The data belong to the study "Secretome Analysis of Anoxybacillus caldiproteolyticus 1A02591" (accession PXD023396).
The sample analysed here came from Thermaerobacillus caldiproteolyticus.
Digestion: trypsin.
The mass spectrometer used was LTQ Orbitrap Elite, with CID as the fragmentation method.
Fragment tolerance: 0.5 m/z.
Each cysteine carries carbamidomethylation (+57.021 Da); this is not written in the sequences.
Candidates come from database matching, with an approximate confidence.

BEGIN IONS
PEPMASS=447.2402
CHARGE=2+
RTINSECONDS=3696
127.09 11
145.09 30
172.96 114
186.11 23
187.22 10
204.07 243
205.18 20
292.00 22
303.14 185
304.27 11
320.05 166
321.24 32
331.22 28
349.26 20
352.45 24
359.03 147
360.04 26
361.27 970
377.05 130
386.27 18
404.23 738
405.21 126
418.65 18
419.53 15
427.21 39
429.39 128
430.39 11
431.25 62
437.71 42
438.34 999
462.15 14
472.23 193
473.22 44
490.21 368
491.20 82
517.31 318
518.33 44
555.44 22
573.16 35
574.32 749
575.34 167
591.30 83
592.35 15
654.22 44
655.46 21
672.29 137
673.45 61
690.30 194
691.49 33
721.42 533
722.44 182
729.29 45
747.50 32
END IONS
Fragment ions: 145.09 = a2, 172.96 = b2, 186.11 = y2-18, 204.07 = y2, 292.00 = a3, 303.14 = y3, 320.05 = b3, 359.03 = b4-18, 360.04 = b4-18+i, 361.27 = y7^2, 377.05 = b4, 404.23 = y4, 405.21 = y4+i, 438.34 = p-18^2, 472.23 = b5-18, 473.22 = b5-18+i, 490.21 = b5, 491.20 = b5+i, 517.31 = y5, 518.33 = y5+i, 573.16 = b6-18, 574.32 = y6, 575.34 = y6+i, 591.30 = b6, 592.35 = b6+i, 672.29 = b7-18, 673.45 = b7-18+i, 690.30 = b7, 691.49 = b7+i, 721.42 = y7, 722.44 = y7+i, 729.29 = b8-18
Top candidate: GDFGLTVGK (confident, 99%)
Modified residues: none
Explained intensity: 92%
Backbone bonds with an ion: 6 of 8